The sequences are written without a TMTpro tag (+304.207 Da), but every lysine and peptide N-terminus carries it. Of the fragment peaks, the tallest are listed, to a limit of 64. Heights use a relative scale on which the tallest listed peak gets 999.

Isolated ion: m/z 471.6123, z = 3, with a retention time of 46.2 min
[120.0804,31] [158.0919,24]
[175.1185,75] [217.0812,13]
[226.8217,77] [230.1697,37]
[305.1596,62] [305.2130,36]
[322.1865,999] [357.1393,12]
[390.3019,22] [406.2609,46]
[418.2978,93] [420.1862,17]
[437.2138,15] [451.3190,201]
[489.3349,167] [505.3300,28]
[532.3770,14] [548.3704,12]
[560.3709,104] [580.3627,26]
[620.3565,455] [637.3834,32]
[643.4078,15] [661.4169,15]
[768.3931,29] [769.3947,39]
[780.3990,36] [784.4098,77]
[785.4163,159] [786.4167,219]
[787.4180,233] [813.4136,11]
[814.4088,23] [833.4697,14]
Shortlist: {"IAATDGEK": 0.99}
Modified residues: only the fixed ones
Calculated mass: 1411.8168 Da
Error: -1.2 ppm
Share of listed intensity explained: 34%
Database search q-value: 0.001
Measured neutral mass: 1411.815 Da
Peak labels:
451.3190,y1
580.3627,y2
637.3834,y3
418.2978,b1
489.3349,b2
560.3709,b3
661.4169,b4
833.4697,b6
620.3565,y3-NH3
643.4078,b4-H2O
390.3019,a1
532.3770,a3
305.2130,whole tag

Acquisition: enzyme=trypsin. Spectrometer: Orbitrap Fusion Lumos.